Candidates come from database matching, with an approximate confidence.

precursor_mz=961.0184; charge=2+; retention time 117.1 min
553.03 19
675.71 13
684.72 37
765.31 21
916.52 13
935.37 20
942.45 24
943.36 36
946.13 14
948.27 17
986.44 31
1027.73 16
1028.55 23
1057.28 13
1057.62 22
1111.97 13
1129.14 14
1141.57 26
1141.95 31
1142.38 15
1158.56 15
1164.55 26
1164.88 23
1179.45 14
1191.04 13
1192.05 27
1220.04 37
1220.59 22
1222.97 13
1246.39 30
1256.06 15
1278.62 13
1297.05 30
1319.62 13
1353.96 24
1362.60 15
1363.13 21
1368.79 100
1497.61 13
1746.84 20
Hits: {"LYFEPLTAEDVIEILR": 0.99}
Modifications: none | Chemical formula: C90H141N19O27 | Calculated monoisotopic mass: 1920.0244 Da | Cleavages seen: 8 of 15 | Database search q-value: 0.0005 | Observed mass: 1920.022 Da | Stretches of unproven order: L1-F3, P5-L6, E9-D10, I12-L15
Interpreted peaks:
m/z 553.03: b4
m/z 684.72: y12(2+)
m/z 935.37: b8
m/z 986.44: y8
m/z 1057.62: y9
m/z 1141.57: y10-NH3
m/z 1158.56: y10
m/z 1179.45: b10
m/z 1278.62: b11
m/z 1368.79: y12
m/z 1497.61: y13
m/z 1746.84: b15

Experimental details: Origin (species): Rhizobium cf. leguminosarum. Sample conditions: material: whole cell lysate; treatment: sulfoquinovose. Enzyme: trypsin. Fragmentation: CID; instrument: LTQ Orbitrap Elite. Fragments were measured at unit resolution, so match them within 0.5 m/z.